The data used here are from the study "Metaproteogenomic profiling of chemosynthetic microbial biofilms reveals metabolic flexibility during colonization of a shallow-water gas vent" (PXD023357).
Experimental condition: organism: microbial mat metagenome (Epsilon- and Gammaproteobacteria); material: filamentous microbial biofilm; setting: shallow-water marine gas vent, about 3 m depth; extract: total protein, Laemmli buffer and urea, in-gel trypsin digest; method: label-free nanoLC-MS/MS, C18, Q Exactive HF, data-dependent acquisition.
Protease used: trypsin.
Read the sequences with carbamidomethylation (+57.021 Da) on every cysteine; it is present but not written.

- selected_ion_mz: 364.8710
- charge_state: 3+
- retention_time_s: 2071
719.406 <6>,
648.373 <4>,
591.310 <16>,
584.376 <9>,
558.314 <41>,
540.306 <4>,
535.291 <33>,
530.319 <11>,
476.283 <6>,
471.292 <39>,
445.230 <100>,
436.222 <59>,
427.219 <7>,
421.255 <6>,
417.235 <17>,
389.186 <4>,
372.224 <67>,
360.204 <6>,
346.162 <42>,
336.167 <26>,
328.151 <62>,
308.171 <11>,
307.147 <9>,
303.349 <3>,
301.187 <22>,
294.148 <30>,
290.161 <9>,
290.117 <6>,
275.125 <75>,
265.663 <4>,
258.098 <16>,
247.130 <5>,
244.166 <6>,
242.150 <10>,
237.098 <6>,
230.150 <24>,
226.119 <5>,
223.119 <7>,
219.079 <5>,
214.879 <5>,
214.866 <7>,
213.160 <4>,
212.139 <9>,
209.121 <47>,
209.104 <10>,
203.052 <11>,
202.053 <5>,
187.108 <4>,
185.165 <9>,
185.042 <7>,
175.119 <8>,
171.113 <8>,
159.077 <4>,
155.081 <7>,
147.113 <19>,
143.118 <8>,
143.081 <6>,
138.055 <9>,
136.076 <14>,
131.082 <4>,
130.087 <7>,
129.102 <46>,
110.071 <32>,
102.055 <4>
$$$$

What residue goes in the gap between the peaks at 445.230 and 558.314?
Gap: 113.084 | Match: leucine or isoleucine (L/I) | Residue mass: 113.084

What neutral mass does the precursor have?
1091.591 Da, i.e. (m/z − 1.00728) × 3.

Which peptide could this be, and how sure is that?
HHAVIVAAM[+15.9949]K
Estimated probability: 99%
Competing matches: none close

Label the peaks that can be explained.
y1 +K: 147.113
y2 +M[+15.9949]: 294.148
y4 +AA: 436.222
y5 +V: 535.291
y6 +I: 648.373
b2 +HH: 275.125
b3 +A: 346.162
b4 +V: 445.230
b4^2: 223.119
b5 +I: 558.314
y1-H2O: 129.102
y1-NH3: 130.087
y2-CH4SO: 230.150
y3-CH4SO: 301.187
y4-CH4SO: 372.224
y5-CH4SO: 471.292
y6-CH4SO: 584.376
b3-H2O: 328.151
b4-H2O: 427.219
b5-H2O: 540.306
a2: 247.130
a4: 417.235
a5: 530.319
int(AA): 143.081
int(AV-CO): 143.118
int(AV): 171.113
int(VI-CO): 185.165
int(HA): 209.104
int(VI): 213.160
int(AM[+15.9949]): 219.079
int(VAA): 242.150
int(AAM[+15.9949]): 290.117
int(HAV): 308.171
int(VAAM[+15.9949]): 389.186
int(HAVI): 421.255
immonium H: 110.071